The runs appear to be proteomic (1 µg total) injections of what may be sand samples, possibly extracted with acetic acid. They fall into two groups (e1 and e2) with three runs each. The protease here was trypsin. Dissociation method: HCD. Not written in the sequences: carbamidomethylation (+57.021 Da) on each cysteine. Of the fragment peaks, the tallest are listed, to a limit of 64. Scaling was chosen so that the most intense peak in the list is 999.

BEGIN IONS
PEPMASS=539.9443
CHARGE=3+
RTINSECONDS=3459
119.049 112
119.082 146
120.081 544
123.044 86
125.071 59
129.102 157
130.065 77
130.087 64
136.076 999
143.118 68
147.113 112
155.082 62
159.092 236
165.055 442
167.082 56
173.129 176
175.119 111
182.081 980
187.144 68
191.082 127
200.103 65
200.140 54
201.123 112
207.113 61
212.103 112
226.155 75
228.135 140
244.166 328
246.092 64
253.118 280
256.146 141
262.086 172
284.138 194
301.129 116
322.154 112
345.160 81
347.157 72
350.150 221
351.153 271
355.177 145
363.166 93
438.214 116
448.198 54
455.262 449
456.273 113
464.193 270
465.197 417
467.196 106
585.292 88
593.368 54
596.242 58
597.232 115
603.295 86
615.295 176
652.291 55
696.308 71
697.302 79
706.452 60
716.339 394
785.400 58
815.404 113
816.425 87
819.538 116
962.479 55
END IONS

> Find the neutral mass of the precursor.
Evaluating 3 × (m/z − 1.00728) gives 1616.811 Da.

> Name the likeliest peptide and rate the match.
LSPWATFVTCPNPK
Certainty: high

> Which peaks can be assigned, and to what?
Imm-F = 120.081, y_1-H2O = 129.102, y_1-NH3 = 130.087, y_1 = 147.113, Imm-W = 159.092, a_2 = 173.129, b_2 = 201.123, y_2-H2O = 226.155, y_4^2+ = 228.135, y_2 = 244.166, PWA internal = 355.177, y_4 = 455.262, PWATF internal = 603.295, y_5 = 615.295, y_6 = 716.339, b_7-H2O = 785.400, y_7 = 815.404, y_8 = 962.479

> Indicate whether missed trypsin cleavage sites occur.
Missed cleavages: none.

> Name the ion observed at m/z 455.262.
The signal at m/z 455.262 is annotated y_4: the last 4 residues (PNPK), charge 1+.

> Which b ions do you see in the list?
b2.